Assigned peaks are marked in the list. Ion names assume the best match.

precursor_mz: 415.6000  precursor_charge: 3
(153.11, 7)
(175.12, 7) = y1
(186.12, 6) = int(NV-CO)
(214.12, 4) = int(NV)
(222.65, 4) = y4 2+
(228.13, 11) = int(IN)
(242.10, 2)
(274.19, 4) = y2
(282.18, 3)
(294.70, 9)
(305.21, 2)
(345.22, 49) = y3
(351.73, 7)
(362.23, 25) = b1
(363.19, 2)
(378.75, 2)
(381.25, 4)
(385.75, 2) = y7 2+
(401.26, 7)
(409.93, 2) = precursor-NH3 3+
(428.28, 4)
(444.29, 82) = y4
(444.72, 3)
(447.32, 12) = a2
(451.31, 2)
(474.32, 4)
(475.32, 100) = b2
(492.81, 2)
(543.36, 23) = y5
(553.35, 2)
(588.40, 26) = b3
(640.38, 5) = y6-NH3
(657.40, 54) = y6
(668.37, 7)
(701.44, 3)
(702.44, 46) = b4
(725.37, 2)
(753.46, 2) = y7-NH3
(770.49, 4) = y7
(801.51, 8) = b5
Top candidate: [iTRAQ8plex]-GIINVVAVR [highly likely]
Modified residues: an iTRAQ 8-plex tag on the N-terminus; Formula: C49[13C]7H101N16[15N]O14; Calculated monoisotopic mass: 1243.7919 Da; Explained intensity: 87%; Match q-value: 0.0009; Taxon: Phaeodactylum tricornutum; Observed mass: 1243.778 Da; Order not fixed by the main ion series: none

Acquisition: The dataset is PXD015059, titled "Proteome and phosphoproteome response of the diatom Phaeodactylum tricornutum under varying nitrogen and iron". Taxonomy: Phaeodactylum tricornutum. Sample conditions: material: cells. Protease for the digest: trypsin. Instrument of acquisition: LTQ Orbitrap Velos.